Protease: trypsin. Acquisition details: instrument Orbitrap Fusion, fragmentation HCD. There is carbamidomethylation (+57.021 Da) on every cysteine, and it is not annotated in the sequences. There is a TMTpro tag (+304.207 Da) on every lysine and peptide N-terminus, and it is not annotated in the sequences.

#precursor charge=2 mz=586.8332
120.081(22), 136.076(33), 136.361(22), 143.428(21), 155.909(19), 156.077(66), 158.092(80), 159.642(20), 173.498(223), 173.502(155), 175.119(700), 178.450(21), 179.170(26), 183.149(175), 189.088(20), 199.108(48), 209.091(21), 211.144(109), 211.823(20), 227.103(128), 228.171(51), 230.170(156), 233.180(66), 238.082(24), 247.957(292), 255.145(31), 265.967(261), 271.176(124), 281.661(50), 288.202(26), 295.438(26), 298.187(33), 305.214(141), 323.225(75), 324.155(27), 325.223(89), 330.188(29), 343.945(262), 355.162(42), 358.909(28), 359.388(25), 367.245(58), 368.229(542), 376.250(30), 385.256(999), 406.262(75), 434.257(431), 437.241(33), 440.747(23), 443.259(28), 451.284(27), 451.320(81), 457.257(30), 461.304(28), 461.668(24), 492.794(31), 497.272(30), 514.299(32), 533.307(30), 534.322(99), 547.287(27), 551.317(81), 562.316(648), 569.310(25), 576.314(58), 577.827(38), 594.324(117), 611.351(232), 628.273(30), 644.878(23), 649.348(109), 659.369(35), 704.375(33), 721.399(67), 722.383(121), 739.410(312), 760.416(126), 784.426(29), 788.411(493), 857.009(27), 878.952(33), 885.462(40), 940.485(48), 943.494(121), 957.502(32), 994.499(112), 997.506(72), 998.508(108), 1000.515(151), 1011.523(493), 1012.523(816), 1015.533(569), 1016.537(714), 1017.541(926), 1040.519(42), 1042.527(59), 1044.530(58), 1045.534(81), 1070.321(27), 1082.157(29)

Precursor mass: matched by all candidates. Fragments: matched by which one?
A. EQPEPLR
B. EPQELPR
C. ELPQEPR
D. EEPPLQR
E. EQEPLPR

The answer is EQPEPLR, option A.

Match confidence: very strong
Ions assigned:
y3 385.256
y1 175.119
b2 562.316
y3-NH3 368.229
b4 788.411
b1 434.257
y6 739.410
y5 611.351
whole tag 305.214
a4 760.416
y2-NH3 271.176
y6-NH3 722.383
y5-NH3 594.324
a2 534.322
y1-NH3 158.092
a1 406.262
y6-H2O 721.399
y3-H2O 367.245
QPE internal 355.162
b5 885.462
precursor-H2O^2+ 577.827
b3 659.369
PEPL internal 437.241
y4 514.299
y4-NH3 497.272
PEP internal 324.155
y2 288.202